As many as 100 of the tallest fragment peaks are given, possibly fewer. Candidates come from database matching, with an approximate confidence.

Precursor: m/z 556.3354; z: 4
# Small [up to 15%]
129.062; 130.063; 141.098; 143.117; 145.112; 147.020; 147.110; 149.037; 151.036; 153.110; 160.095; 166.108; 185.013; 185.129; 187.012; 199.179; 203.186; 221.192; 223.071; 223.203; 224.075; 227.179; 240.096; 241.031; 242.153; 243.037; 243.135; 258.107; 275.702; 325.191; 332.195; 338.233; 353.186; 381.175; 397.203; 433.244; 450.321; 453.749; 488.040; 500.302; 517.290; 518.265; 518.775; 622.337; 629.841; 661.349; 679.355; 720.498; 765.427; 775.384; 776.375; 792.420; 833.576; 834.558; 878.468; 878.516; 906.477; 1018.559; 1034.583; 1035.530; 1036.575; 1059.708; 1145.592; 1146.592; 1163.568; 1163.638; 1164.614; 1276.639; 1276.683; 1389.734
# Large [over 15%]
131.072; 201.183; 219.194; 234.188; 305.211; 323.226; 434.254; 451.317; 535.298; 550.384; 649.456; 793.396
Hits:
* [+304.2054]-ETSGNLEQLLLAVVK[+304.2054] - 0.99
Mods: an iTRAQ 8-plex tag on the N-terminus and an iTRAQ 8-plex tag on K15
Calculated mass: 2221.3143 Da
Intensity explained: 41%
Backbone bonds with an ion: 14 of 14
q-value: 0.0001
Protein match: Annexin A5 (ANXA5, P08758)
Protein positions: 228-242
Organism: Homo sapiens
Precursor neutral mass: 2221.312 Da
Explained peaks:
mz,ion
451.317,y1
550.384,y2
275.702,y2 2+
649.456,y3
720.498,y4
833.576,y5
434.254,b1
535.298,b2
622.337,b3
679.355,b4
793.396,b5
906.477,b6
1035.530,b7
1163.568,b8
1276.683,b9
1389.734,b10
517.290,b2-H2O
661.349,b4-H2O
775.384,b5-H2O
776.375,b5-NH3
1145.592,b8-H2O
305.211,tag ion

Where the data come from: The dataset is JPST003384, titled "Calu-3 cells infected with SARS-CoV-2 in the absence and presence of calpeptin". The sample was taken from Homo sapiens. Conditions of this sample: strain: Calu-3; material: cells. Digestion protease: trypsin. The mass spectrometer was TripleTOF 5600.